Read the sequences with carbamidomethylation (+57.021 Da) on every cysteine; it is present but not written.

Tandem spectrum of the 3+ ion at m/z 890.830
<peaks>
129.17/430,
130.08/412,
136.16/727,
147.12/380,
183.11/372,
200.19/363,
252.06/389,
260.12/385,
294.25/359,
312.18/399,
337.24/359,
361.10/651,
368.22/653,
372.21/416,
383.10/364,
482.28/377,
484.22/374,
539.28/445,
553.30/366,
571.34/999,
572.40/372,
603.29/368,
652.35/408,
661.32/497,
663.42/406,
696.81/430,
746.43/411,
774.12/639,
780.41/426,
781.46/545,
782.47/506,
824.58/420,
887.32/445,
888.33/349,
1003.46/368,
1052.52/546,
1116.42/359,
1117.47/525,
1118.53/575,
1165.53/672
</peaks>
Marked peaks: 147.12 is y1+ | 260.12 is y2+ | 361.10 is y3+ | 571.34 is y5+ | 824.58 is y8+ | 1052.52 is y10+ | 1165.53 is y11+ | 1116.42 is y22++ | 553.30 is b5+ | 780.41 is b7+ | 696.81 is b14++ | 572.40 is y5+ isotope
Call: STHNLQVAALDANGIIVEGPVPITIK, 90%
Modified residues: none
Molecular formula: C119H200N32O37
Theoretical neutral mass: 2669.4752 Da
Intensity explained: 32%
Bonds covered: 11 of 25
Protein: Cadherin-17 (CDH17, Q12864)
Protein positions: 90-115
Species: Homo sapiens

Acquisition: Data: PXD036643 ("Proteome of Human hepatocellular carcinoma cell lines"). The biological material was derived from Homo sapiens. The sample: run type: fraction series; strain: HCCLM3; material: cultured cells; health: hepatocellular carcinoma; medium: DMEM with 10% fetal bovine serum; extract: whole-cell lysate tryptic peptides, high-pH reversed-phase fractionated; fraction: 6. Protein cleavage by trypsin. These are HCD spectra acquired on Q Exactive HF. Fragment m/z values are accurate only to about 0.5.